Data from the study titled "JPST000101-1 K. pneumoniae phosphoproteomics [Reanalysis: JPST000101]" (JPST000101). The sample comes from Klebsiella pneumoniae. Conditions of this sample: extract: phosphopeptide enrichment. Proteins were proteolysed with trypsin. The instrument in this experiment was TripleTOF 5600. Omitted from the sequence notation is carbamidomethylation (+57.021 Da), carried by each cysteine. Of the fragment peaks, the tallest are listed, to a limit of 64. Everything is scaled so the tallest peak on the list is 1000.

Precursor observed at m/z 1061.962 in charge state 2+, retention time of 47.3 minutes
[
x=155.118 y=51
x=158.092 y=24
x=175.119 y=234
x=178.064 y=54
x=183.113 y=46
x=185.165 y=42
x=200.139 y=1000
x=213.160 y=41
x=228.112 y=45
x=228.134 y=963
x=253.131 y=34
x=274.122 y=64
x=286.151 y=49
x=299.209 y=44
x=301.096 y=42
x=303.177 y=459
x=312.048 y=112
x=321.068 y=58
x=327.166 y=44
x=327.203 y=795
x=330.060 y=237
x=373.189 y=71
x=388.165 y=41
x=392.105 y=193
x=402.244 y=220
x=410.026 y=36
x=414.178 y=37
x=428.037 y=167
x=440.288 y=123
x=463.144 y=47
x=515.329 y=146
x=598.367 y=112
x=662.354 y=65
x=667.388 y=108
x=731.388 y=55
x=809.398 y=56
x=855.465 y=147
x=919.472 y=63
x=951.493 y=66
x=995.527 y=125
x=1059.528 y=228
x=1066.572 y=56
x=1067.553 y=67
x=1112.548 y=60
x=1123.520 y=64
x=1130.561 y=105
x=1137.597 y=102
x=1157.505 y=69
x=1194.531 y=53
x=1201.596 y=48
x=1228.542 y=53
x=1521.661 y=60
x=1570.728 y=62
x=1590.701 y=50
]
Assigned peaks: 175.12 is y1 +R, 303.18 is y2 +Q, 402.24 is y3 +V, 515.33 is y4 +L, 228.13 is b2 +NI, 327.20 is b3 +V, 440.29 is b4 +L, 158.09 is y1-17, 286.15 is y2-17, 598.37 is y5-64, 731.39 is y6-98, 919.47 is y8-98, 1123.52 is y10-98, 1157.51 is y10-64, 1228.54 is y11-64, 200.14 is a2, 299.21 is a3, 185.17 is IV-28 internal, 213.16 is IV internal, 274.12 is LC internal, 321.07 is CC internal, 373.19 is VLC internal, 392.11 is CCA internal, 463.14 is CCAA internal
Assignment: NIVLCCAAGM(+15.99)STS(+79.97)M(+15.99)LVQR (0.75); NIVLCCAAGM(+15.99)S(+79.97)TSM(+15.99)LVQR (0.15); NIVLCCAAGM(+15.99)ST(+79.97)SM(+15.99)LVQR (0.10)
The peaks do not settle the modification site.